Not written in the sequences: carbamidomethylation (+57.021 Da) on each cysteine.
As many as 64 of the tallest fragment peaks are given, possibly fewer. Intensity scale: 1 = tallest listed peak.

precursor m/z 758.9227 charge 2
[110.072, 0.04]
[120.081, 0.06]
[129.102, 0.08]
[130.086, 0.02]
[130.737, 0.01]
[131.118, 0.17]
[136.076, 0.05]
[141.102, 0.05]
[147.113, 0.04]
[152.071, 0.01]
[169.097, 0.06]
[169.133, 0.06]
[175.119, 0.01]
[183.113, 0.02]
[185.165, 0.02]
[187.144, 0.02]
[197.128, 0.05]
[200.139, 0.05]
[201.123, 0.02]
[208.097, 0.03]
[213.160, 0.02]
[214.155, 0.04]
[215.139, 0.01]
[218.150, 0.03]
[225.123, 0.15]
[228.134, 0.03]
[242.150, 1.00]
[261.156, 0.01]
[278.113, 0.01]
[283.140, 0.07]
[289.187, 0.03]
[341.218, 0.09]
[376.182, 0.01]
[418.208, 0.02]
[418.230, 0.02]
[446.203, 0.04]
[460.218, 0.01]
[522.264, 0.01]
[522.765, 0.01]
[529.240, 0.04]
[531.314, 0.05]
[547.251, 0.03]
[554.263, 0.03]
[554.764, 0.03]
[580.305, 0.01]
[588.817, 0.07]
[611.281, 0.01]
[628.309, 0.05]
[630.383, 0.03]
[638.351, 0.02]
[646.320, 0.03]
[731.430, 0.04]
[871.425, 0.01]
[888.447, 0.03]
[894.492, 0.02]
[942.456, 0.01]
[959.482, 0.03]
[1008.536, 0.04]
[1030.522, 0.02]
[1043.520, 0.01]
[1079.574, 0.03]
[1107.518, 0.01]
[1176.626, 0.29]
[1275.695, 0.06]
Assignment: IQVPANYTVLEAAK
Posterior probability: 99%
Modified residues: none
Elemental formula: C69H113N17O21
Calculated mass: 1515.8297 Da
Mass error: +0.8 ppm
Intensity explained: 79%
Bonds covered: 12 of 13
Source protein: Hydrogenase, Fe-only (Cthe_0342, A3DCA1)
Protein's organism: Acetivibrio thermocellus
Precursor neutral mass: 1515.831 Da
Marked peaks:
[110.072, 0.04] ?
[120.081, 0.06] ?
[129.102, 0.08] y1-H2O
[130.086, 0.02] y1-NH3
[130.737, 0.01] ?
[131.118, 0.17] ?
[136.076, 0.05] Imm-Y
[141.102, 0.05] int(PA-CO)
[147.113, 0.04] y1
[152.071, 0.01] ?
[169.097, 0.06] int(PA)
[169.133, 0.06] int(VP-CO)
[175.119, 0.01] ?
[183.113, 0.02] ?
[185.165, 0.02] int(VL-CO)
[187.144, 0.02] ?
[197.128, 0.05] int(VP)
[200.139, 0.05] y2-H2O
[201.123, 0.02] y2-NH3
[208.097, 0.03] ?
[213.160, 0.02] int(VL)
[214.155, 0.04] a2
[215.139, 0.01] ?
[218.150, 0.03] y2
[225.123, 0.15] b2-NH3
[228.134, 0.03] int(QV)
[242.150, 1.00] b2
[261.156, 0.01] ?
[278.113, 0.01] int(NY)
[283.140, 0.07] int(PAN)
[289.187, 0.03] y3
[341.218, 0.09] b3
[376.182, 0.01] ?
[418.208, 0.02] ?
[418.230, 0.02] y4
[446.203, 0.04] int(PANY)
[460.218, 0.01] ?
[522.264, 0.01] ?
[522.765, 0.01] ?
[529.240, 0.04] ?
[531.314, 0.05] y5
[547.251, 0.03] int(PANYT)
[554.263, 0.03] ?
[554.764, 0.03] ?
[580.305, 0.01] y11-NH3^2
[588.817, 0.07] y11^2
[611.281, 0.01] ?
[628.309, 0.05] ?
[630.383, 0.03] y6
[638.351, 0.02] y12^2
[646.320, 0.03] int(PANYTV)
[731.430, 0.04] y7
[871.425, 0.01] ?
[888.447, 0.03] ?
[894.492, 0.02] y8
[942.456, 0.01] ?
[959.482, 0.03] ?
[1008.536, 0.04] y9
[1030.522, 0.02] ?
[1043.520, 0.01] ?
[1079.574, 0.03] y10
[1107.518, 0.01] ?
[1176.626, 0.29] y11
[1275.695, 0.06] y12

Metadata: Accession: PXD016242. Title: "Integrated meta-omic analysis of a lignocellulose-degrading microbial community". Conditions of this sample: organism: SEM1b microbial consortium (Ruminiclostridium thermocellum, Coprothermobacter proteolyticus, Methanothermobacter thermautotrophicus and others); material: cells from culture; medium: spruce cellulose medium; time: 23 h. Digestion enzyme: trypsin. MS instrument: Q Exactive | fragmentation: HCD.